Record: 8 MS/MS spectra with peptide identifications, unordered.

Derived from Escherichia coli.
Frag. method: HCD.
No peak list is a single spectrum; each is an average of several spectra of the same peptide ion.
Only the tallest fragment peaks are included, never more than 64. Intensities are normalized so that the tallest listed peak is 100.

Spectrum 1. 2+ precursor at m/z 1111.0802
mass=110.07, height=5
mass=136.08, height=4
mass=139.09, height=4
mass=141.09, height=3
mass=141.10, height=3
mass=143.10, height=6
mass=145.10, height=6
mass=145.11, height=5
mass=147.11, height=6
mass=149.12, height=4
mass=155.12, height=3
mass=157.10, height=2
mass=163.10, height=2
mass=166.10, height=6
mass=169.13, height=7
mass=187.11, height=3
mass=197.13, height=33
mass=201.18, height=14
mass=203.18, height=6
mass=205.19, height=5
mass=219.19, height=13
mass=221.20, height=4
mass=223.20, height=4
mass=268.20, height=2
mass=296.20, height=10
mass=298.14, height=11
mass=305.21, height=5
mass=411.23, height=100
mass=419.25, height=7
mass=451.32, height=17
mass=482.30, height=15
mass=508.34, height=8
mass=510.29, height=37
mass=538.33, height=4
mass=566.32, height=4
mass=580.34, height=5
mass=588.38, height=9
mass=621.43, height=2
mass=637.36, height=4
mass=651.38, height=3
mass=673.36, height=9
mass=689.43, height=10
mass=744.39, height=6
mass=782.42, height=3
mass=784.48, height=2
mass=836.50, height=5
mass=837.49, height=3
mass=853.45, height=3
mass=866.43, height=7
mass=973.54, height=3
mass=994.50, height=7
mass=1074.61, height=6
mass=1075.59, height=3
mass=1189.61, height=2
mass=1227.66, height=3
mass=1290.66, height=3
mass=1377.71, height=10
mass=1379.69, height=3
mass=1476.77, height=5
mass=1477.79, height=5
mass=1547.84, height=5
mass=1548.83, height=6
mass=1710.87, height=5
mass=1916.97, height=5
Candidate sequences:
  [iTRAQ8plex]-NFAGGDQPSMQYIGK[iTRAQ8plex], probability 90%
Modified residues: an iTRAQ 8-plex tag on the N-terminus and an iTRAQ 8-plex tag on K15; Chemical formula: C84[13C]14H153N25[15N]2O29S; Share of listed intensity explained: 15%; From protein: Protease 4 (sppA, P08395)
Ions assigned:
m/z 136.08: Y immonium
m/z 305.21: cleaved tag
m/z 419.25: b1
m/z 451.32: y1
m/z 508.34: y2
m/z 538.33: a2
m/z 566.32: b2
m/z 621.43: y3
m/z 637.36: b3
m/z 784.48: y4
m/z 866.43: b6
m/z 994.50: b7
m/z 1227.66: y8

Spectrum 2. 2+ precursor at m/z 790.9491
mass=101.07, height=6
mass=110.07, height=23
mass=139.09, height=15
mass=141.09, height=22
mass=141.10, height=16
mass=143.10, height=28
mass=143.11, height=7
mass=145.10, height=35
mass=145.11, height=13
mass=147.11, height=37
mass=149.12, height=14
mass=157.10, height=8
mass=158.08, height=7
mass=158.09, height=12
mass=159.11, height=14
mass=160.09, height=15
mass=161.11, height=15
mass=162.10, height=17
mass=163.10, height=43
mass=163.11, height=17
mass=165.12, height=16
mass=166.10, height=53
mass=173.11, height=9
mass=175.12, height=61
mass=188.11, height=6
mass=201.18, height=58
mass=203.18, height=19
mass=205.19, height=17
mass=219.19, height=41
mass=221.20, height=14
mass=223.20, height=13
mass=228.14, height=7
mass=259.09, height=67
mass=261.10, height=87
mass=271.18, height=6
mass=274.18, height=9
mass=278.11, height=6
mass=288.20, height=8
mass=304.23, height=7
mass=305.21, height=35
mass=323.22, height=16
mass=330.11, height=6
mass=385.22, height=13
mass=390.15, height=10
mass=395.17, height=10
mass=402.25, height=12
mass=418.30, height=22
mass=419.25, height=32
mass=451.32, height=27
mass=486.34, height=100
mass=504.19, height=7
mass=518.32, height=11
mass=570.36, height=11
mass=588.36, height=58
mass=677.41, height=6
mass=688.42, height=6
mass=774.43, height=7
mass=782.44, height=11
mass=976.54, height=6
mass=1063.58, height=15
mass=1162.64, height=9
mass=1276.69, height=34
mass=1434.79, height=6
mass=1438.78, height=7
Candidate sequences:
  [iTRAQ8plex]-NVSSASLTTLQR, probability 90%
Modified residues: an iTRAQ 8-plex tag on the N-terminus; Chemical formula: C59[13C]7H117N20[15N]O23; Share of listed intensity explained: 15%
Ions assigned:
m/z 101.07: Q immonium
m/z 158.09: y1-17
m/z 175.12: y1
m/z 305.21: cleaved tag
m/z 419.25: b1
m/z 518.32: b2
m/z 782.44: precursor-17(2+)
m/z 976.54: y9
m/z 1063.58: y10
m/z 1162.64: y11

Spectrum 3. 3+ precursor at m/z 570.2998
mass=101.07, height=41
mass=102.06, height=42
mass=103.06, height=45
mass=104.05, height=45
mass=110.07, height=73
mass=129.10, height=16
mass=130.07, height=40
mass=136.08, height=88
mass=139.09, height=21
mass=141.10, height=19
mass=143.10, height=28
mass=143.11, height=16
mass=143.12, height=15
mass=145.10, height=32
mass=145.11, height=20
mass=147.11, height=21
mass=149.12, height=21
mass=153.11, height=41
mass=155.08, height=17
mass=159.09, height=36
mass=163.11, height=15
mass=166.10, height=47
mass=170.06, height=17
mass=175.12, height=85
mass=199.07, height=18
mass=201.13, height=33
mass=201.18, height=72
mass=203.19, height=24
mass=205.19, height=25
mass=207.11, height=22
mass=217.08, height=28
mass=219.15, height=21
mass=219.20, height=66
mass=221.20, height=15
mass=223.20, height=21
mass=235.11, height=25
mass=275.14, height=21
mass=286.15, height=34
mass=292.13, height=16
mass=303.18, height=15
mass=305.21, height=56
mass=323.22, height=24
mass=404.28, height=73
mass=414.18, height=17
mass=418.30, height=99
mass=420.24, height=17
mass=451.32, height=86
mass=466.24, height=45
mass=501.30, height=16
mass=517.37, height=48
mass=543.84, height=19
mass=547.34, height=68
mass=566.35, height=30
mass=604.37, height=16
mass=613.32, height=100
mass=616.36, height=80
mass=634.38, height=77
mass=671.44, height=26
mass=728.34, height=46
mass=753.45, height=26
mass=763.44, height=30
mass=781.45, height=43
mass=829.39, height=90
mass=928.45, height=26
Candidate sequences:
  [iTRAQ8plex]-LESFVTDFYQR, probability 99%
Modified residues: an iTRAQ 8-plex tag on the N-terminus; Chemical formula: C72[13C]7H117N18[15N]O23; Share of listed intensity explained: 44%; From protein: Queuine tRNA-ribosyltransferase (tgt, P0A847)
Ions assigned:
m/z 101.07: Q immonium
m/z 102.06: E immonium
m/z 136.08: Y immonium
m/z 175.12: y1
m/z 286.15: y2-17
m/z 303.18: y2
m/z 305.21: cleaved tag
m/z 418.30: b1
m/z 466.24: y3
m/z 547.34: b2
m/z 613.32: y4
m/z 616.36: b3-18
m/z 634.38: b3
m/z 728.34: y5
m/z 753.45: a4
m/z 763.44: b4-18
m/z 781.45: b4
m/z 829.39: y6
m/z 928.45: y7

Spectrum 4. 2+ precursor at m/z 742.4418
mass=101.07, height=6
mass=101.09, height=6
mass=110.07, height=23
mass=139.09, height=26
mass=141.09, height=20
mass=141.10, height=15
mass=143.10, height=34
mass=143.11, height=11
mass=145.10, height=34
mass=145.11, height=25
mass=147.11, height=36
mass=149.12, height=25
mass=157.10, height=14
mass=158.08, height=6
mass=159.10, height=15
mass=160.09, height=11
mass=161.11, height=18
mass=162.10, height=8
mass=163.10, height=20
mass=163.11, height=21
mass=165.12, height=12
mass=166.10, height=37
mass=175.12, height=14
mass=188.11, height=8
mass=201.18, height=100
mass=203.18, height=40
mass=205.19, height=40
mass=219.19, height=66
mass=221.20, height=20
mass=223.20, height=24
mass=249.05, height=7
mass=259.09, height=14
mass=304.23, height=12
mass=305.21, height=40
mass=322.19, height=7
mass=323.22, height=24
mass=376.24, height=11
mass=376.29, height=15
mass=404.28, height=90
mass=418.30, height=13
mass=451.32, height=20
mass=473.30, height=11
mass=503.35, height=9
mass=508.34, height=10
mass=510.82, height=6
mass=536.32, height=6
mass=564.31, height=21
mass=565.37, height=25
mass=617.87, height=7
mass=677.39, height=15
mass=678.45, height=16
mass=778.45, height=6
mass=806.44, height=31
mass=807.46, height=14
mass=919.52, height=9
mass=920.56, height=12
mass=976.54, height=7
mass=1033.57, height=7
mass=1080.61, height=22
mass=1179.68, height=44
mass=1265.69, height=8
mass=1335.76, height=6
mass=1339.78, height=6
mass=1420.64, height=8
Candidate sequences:
  [iTRAQ8plex]-VC[Carbamidomethyl]LELGGK[iTRAQ8plex], probability 99%
Modified residues: an iTRAQ 8-plex tag on the N-terminus, carbamidomethylation on C2 and an iTRAQ 8-plex tag on K8; Chemical formula: C51[13C]14H114N16[15N]2O18S; Share of listed intensity explained: 27%; From protein: Lactaldehyde dehydrogenase (aldA, P25553)
Ions assigned:
m/z 305.21: cleaved tag
m/z 376.29: a1
m/z 404.28: b1
m/z 451.32: y1
m/z 508.34: y2
m/z 536.32: a2
m/z 564.31: b2
m/z 565.37: y3
m/z 677.39: b3
m/z 678.45: y4
m/z 778.45: a4
m/z 806.44: b4
m/z 919.52: b5
m/z 920.56: y6
m/z 976.54: b6
m/z 1033.57: b7
m/z 1080.61: y7

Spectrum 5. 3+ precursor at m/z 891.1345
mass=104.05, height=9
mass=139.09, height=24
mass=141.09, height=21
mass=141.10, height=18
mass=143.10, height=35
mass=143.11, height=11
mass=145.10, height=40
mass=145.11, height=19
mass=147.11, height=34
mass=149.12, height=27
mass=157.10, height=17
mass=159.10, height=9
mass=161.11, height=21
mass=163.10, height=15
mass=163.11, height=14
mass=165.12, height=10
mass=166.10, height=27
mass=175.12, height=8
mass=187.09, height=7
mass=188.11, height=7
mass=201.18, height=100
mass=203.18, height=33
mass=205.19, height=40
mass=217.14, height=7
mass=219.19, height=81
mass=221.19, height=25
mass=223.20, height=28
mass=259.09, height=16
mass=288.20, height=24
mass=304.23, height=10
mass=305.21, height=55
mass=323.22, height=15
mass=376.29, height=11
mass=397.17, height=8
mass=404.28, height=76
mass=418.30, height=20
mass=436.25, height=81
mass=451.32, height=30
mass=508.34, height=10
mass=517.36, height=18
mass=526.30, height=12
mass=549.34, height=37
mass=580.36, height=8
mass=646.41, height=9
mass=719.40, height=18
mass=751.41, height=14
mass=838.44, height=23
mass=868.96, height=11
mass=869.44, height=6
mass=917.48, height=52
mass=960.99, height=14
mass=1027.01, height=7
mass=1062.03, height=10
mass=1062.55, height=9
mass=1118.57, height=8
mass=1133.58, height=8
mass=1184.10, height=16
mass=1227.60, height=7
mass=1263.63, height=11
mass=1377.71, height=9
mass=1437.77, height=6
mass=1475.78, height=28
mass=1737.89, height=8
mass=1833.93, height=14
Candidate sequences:
  [iTRAQ8plex]-MIAMSPPSDLSADSIRDEK[iTRAQ8plex], probability 99%
Modified residues: an iTRAQ 8-plex tag on the N-terminus and an iTRAQ 8-plex tag on K19; Chemical formula: C99[13C]14H191N29[15N]2O38S2; Share of listed intensity explained: 30%; From protein: Glucose-6-phosphate 1-dehydrogenase (zwf, P0AC53)
Ions assigned:
m/z 104.05: M immonium
m/z 305.21: cleaved tag
m/z 397.17: internal PPSD
m/z 436.25: b1
m/z 451.32: y1
m/z 526.30: y6(2+)
m/z 549.34: b2
m/z 580.36: y2
m/z 719.40: y10(2+)
m/z 751.41: b4
m/z 838.44: b5
m/z 868.96: y13(2+)
m/z 869.44: y13(2+) isotope
m/z 917.48: y14(2+)
m/z 960.99: y15(2+)
m/z 1062.03: y17(2+)
m/z 1062.55: y17(2+) isotope
m/z 1118.57: y18(2+)
m/z 1437.77: y10
m/z 1833.93: y14

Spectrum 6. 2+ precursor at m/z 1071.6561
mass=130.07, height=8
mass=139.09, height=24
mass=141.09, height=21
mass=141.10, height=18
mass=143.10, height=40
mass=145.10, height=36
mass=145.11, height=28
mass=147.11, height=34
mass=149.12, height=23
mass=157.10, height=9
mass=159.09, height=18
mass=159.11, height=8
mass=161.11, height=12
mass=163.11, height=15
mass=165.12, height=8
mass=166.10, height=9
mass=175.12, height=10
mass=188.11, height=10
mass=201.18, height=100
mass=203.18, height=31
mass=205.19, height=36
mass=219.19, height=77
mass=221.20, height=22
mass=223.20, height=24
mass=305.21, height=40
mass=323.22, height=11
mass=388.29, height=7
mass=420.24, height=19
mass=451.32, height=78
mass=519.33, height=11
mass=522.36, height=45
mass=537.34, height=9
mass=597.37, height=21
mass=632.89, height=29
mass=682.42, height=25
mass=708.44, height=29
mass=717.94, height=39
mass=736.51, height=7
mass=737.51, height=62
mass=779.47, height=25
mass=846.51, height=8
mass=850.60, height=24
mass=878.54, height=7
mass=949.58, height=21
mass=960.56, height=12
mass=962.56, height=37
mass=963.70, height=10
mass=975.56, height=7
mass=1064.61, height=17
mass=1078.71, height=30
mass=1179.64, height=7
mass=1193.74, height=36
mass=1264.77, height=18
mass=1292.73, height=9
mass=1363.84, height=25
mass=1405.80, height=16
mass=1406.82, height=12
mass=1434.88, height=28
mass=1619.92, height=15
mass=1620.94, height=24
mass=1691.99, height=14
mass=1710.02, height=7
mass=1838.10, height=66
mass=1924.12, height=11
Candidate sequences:
  [iTRAQ8plex]-K[iTRAQ8plex]LIDDAVAWAK[iTRAQ8plex], probability 99%
Modified residues: an iTRAQ 8-plex tag on the N-terminus, an iTRAQ 8-plex tag on K1 and an iTRAQ 8-plex tag on K11; Chemical formula: C78[13C]21H164N23[15N]3O25; Share of listed intensity explained: 46%; From protein: Transaldolase B (talB, P0A870)
Ions assigned:
m/z 159.09: W immonium
m/z 305.21: cleaved tag
m/z 451.32: y1
m/z 522.36: y2
m/z 597.37: b5(2+)
m/z 632.89: b6(2+)
m/z 682.42: b7(2+)
m/z 708.44: y3
m/z 717.94: b8(2+)
m/z 737.51: b1
m/z 779.47: y4
m/z 846.51: b10(2+)
m/z 850.60: b2
m/z 878.54: y5
m/z 949.58: y6
m/z 1064.61: y7
m/z 1078.71: b4
m/z 1179.64: y8
m/z 1193.74: b5
m/z 1264.77: b6
m/z 1292.73: y9
m/z 1363.84: b7
m/z 1405.80: y10
m/z 1406.82: y10 isotope
m/z 1434.88: b8
m/z 1620.94: b9
m/z 1691.99: b10

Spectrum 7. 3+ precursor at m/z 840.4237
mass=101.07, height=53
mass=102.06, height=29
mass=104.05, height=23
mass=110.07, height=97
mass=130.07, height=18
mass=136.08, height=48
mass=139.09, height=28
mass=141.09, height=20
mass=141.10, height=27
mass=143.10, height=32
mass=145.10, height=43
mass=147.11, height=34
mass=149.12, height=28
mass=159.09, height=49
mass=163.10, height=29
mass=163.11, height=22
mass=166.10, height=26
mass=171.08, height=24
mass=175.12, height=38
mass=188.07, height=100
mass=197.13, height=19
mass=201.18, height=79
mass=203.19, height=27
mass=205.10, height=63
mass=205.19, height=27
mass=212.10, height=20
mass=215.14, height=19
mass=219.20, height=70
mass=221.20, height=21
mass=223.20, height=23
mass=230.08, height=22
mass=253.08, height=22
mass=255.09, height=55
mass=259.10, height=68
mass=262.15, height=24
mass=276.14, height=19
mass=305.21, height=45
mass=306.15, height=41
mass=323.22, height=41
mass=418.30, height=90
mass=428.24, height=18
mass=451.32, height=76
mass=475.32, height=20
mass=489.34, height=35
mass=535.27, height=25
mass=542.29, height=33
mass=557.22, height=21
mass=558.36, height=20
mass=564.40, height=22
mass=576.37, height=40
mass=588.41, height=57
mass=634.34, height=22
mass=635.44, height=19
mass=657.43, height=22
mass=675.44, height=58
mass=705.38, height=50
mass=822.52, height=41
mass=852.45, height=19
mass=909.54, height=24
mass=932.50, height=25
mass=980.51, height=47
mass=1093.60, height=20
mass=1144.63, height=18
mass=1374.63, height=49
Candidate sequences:
  [iTRAQ8plex]-LASVFSSTGTGGGQEQTITSTW, probability 90%
Modified residues: an iTRAQ 8-plex tag on the N-terminus; Chemical formula: C102[13C]7H171N28[15N]O39; Share of listed intensity explained: 26%; From protein: NAD(P)H dehydrogenase (quinone) (wrbA, P0A8G6)
Ions assigned:
m/z 101.07: Q immonium
m/z 102.06: E immonium
m/z 159.09: W immonium
m/z 205.10: y1
m/z 305.21: cleaved tag
m/z 306.15: y2
m/z 418.30: b1
m/z 489.34: b2
m/z 558.36: b3-18
m/z 576.37: b3
m/z 657.43: b4-18
m/z 675.44: b4
m/z 822.52: b5
m/z 909.54: b6

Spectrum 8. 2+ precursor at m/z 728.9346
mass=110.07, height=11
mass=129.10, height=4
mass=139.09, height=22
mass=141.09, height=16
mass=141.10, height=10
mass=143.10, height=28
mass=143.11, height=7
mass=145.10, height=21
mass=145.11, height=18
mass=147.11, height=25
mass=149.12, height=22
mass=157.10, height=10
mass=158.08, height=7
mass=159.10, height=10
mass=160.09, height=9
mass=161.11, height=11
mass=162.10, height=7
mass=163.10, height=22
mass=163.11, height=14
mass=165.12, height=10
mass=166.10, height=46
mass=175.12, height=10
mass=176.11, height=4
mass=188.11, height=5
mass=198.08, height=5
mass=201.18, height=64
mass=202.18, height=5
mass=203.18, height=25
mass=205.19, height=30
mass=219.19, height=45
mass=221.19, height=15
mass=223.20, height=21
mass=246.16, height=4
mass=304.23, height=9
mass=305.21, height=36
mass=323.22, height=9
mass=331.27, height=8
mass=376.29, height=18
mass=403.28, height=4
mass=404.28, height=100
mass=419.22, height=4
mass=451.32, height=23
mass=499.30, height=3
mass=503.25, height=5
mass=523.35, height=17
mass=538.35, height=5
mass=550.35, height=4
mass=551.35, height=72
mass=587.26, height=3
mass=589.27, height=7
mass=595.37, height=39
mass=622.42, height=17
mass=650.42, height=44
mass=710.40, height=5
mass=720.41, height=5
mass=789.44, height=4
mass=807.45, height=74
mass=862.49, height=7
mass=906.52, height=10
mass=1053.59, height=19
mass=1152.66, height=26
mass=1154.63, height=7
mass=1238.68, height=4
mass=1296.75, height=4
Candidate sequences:
  [iTRAQ8plex]-VFVPDGSK[iTRAQ8plex], probability 99%
Modified residues: an iTRAQ 8-plex tag on the N-terminus and an iTRAQ 8-plex tag on K8; Chemical formula: C53[13C]14H109N15[15N]2O18; Share of listed intensity explained: 42%; From protein: DNA-binding dual transcriptional regulator OmpR (ompR, P0AA16)
Ions assigned:
m/z 305.21: cleaved tag
m/z 376.29: a1
m/z 404.28: b1
m/z 451.32: y1
m/z 523.35: a2
m/z 538.35: y2
m/z 551.35: b2
m/z 595.37: y3
m/z 622.42: a3
m/z 650.42: b3
m/z 710.40: y4
m/z 789.44: y5-18
m/z 807.45: y5
m/z 862.49: b5
m/z 906.52: y6
m/z 1053.59: y7